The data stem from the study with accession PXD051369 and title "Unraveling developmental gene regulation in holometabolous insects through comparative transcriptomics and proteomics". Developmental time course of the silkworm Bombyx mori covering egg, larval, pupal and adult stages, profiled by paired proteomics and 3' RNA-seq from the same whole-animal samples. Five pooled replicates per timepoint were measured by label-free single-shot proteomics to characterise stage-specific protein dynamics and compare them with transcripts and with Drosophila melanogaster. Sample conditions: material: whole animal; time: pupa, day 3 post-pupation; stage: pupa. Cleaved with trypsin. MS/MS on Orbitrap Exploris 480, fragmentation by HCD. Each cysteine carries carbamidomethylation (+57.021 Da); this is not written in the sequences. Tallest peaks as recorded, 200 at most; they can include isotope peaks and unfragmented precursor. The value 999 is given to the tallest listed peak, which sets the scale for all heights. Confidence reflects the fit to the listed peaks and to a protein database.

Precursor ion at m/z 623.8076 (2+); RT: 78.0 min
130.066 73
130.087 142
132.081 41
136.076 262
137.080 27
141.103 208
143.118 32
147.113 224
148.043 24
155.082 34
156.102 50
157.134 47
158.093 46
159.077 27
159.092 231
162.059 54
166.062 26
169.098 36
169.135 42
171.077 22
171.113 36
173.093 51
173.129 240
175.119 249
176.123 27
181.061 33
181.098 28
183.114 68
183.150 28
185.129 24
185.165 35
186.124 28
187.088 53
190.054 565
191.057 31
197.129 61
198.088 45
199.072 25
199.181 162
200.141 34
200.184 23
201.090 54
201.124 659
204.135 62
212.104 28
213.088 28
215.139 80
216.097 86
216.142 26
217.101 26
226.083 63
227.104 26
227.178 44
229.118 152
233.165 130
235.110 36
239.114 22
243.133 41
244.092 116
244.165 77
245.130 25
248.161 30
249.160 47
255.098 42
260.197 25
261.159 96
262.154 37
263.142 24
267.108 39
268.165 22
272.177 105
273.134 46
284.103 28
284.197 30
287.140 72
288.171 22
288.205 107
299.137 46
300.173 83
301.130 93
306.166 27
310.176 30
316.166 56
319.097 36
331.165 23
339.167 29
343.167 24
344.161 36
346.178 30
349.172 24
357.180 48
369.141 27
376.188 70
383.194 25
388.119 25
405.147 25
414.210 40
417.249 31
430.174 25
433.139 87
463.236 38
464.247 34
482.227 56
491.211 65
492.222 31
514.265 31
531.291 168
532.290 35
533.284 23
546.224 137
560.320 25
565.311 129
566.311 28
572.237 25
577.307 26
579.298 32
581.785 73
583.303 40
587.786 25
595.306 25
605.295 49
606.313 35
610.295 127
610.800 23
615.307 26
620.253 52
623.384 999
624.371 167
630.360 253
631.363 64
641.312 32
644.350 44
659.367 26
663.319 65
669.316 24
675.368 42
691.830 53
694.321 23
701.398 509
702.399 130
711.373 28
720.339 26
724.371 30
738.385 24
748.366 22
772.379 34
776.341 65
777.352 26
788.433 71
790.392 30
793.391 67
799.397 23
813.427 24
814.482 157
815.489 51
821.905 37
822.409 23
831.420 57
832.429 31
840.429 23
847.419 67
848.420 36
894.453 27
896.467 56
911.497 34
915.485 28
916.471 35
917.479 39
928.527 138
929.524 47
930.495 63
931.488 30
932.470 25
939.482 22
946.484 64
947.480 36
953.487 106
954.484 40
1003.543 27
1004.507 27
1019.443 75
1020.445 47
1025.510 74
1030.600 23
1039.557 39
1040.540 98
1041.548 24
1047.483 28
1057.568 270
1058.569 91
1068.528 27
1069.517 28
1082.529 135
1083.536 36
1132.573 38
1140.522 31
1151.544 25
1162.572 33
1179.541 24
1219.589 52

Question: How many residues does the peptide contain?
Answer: Length: 10 residues.

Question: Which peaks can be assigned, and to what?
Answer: 175.119: y1 +R | 288.205: y2 +L | 417.249: y3 +E | 531.291: y4 +N | 630.360: y5 +V | 701.398: y6 +A | 814.482: y7 +L | 928.527: y8 +N | 1057.568: y9 +E | 190.054: b1 +(ac)-M(ox) | 319.097: b2 +E | 433.139: b3 +N | 546.224: b4 +L | 158.093: y1-NH3 | 514.265: y4-NH3 | 911.497: y8-NH3 | 1039.557: y9-H2O | 1040.540: y9-NH3 | 255.098: b2-CH4SO | 369.141: b3-CH4SO | 482.227: b4-CH4SO | 162.059: a1 | 405.147: a3 | 284.197: int LAV | 339.167: int ENL-H2O | 357.180: int ENL | 176.123: y1 iso1 | 191.057: b1 iso1 | 532.290: y4 iso1 | 631.363: y5 iso1 | 702.399: y6 iso1 | 815.489: y7 iso1 | 929.524: y8 iso1 | 1041.548: y9-NH3 iso1 | 1058.569: y9 iso1

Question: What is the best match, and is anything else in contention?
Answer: (ac)-M(ox)ENLAVNELR [0.99]

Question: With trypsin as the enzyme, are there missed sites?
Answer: None present.

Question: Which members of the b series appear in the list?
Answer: b1, b2, b3 and b4.

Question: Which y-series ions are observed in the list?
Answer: y1, y2, y3, y4, y5, y6, y7, y8 and y9.